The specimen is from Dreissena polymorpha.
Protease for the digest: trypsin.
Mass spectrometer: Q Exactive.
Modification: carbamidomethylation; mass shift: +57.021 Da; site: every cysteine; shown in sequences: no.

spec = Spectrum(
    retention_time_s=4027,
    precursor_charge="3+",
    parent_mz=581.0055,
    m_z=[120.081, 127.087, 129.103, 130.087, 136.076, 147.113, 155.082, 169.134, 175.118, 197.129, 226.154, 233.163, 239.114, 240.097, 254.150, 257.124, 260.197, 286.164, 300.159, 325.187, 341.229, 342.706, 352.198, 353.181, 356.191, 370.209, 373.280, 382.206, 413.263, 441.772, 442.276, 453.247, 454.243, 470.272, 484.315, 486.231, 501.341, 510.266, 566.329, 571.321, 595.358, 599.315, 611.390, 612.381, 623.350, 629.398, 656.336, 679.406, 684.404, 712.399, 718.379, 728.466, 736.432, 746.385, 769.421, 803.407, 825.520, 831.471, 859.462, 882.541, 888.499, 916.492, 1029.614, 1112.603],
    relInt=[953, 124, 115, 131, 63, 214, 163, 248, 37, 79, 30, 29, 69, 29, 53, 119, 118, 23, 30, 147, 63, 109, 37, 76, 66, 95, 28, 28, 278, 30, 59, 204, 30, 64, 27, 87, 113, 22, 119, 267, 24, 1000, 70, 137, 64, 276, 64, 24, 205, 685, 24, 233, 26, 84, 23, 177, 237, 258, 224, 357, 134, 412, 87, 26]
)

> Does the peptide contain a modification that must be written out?
None to report.

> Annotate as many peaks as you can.
147.113 → y1 +K
260.197 → y2 +I
373.280 → y3 +I
501.341 → y4 +Q
629.398 → y5 +Q
728.466 → y6 +V
825.520 → y7 +P
413.263 → y7^2
882.541 → y8 +G
441.772 → y8^2
1029.614 → y9 +F
341.229 → b3 +IAR
470.272 → b4 +E
599.315 → b5 +E
300.159 → b5^2
712.399 → b6 +I
859.462 → b7 +F
916.492 → b8 +G
1112.603 → b10 +PV
129.103 → y1-H2O
130.087 → y1-NH3
484.315 → y4-NH3
453.247 → b4-NH3
442.276 → a4
571.321 → a5
684.404 → a6
831.471 → a7
888.499 → a8
127.087 → GP-CO internal
155.082 → GP internal
169.134 → PV-CO internal
197.129 → PV internal
254.150 → GPV internal
257.124 → QQ internal
325.187 → PVQ internal
356.191 → VQQ internal
370.209 → QQI internal
382.206 → GPVQ internal
486.231 → AREE internal
566.329 → PVQQI internal
120.081 → Imm-F

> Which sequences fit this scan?
IAREEIFGPVQQIIK
ID confidence: 99%

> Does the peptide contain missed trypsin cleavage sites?
Yes; the enzyme missed 1, after R3.